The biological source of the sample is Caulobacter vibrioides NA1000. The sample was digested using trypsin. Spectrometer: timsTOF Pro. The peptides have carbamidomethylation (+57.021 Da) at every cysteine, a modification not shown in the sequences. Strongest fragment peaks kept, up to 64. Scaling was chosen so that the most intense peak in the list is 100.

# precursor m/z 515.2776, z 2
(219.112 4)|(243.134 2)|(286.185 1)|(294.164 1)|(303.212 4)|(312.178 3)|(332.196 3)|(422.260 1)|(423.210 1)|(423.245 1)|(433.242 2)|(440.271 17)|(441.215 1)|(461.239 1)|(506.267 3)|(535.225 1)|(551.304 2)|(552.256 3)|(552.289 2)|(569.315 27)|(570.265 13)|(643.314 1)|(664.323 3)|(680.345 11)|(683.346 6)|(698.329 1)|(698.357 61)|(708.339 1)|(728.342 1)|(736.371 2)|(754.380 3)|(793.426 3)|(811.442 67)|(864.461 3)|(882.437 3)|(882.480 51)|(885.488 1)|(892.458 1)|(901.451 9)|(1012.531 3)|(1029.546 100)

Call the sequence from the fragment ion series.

Precursor record: m/z 515.2776 | charge 2+ | neutral mass 1028.541 Da.

In the y series, reading runs from the C-terminus and begins at water plus a proton (19.018):
y2 303.212: +284.194 = a gap that fits K + R (order open)
y3 440.271: +137.059 = H
y4 569.315: +129.044 = E
y5 698.357: +129.042 = E
y6 811.442: +113.085 = L/I
y7 882.480: +71.038 = A
Spacing between the final y ion and MH+: 147.07 = F

With a proton (1.007) as the starting point, the b ladder from the N-terminus reads:
b2 219.112: +218.105 = a gap that fits A + F (order open)
b3 332.196: +113.084 = L/I
b4 461.239: +129.043 = E

Reading, N- to C-terminus: FALEEH[gap 284.194] (unresolved stretches are given as masses). Any L could be I.

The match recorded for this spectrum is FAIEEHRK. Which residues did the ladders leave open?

RK weighs 284.196, for the gap of 284.194.
Whole peptide: calculated 1028.540 Da, measured 1028.541.

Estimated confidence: 99%
Peak assignments: 219.112 is b2+ | 243.134 is int. IE | 286.185 is y2-NH3+ | 294.164 is int. HR | 303.212 is y2+ | 332.196 is b3+ | 422.260 is y3-H2O+ | 423.210 is int. EHR | 423.245 is y3-NH3+ | 433.242 is a4+ | 440.271 is y3+ | 461.239 is b4+ | 506.267 is prec-H2O++ | 551.304 is y4-H2O+ | 552.256 is int. EEHR | 552.289 is y4-NH3+ | 569.315 is y4+ | 680.345 is y5-H2O+ | 698.357 is y5+ | 793.426 is y6-H2O+ | 811.442 is y6+ | 864.461 is y7-H2O+ | 882.480 is y7+ | 1029.546 is prec+